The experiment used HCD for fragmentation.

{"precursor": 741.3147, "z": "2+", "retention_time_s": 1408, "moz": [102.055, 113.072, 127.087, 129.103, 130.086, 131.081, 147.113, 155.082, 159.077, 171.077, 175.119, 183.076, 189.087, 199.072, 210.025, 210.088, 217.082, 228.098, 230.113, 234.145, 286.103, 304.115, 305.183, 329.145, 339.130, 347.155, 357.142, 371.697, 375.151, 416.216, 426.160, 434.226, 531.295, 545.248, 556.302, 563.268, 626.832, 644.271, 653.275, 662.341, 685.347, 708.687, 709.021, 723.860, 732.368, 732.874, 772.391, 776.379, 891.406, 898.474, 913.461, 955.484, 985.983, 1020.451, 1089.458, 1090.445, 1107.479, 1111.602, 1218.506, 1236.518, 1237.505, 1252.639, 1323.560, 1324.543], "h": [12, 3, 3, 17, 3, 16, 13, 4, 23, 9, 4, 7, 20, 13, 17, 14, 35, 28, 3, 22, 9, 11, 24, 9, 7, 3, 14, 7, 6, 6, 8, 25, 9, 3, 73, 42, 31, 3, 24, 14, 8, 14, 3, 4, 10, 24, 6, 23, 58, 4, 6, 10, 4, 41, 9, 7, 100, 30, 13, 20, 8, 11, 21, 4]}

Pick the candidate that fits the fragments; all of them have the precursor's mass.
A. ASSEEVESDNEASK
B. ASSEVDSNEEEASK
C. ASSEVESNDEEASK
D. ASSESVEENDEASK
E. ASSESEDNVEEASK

Option E. Matched b and y ions: 9 for A, 10 for B, 10 for C, 10 for D and 14 for E.

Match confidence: near certain
Interpreted peaks: 147.113 -> y1; 234.145 -> y2; 305.183 -> y3; 434.226 -> y4; 563.268 -> y5; 662.341 -> y6; 776.379 -> y7; 891.406 -> y8; 1020.451 -> y9; 1107.479 -> y10; 1236.518 -> y11; 1323.560 -> y12; 159.077 -> b2; 375.151 -> b4; 129.103 -> y1-18; 130.086 -> y1-17; 416.216 -> y4-18; 1090.445 -> y10-17; 1218.506 -> y11-18; 653.275 -> y12-18(2+); 228.098 -> b3-18; 357.142 -> b4-18; 131.081 -> a2; 347.155 -> a4; 189.087 -> int. SE-28; 199.072 -> int. SE-18; 217.082 -> int. SE; 286.103 -> int. SSE-18; 304.115 -> int. SSE; 329.145 -> int. DNV; 102.055 -> imm E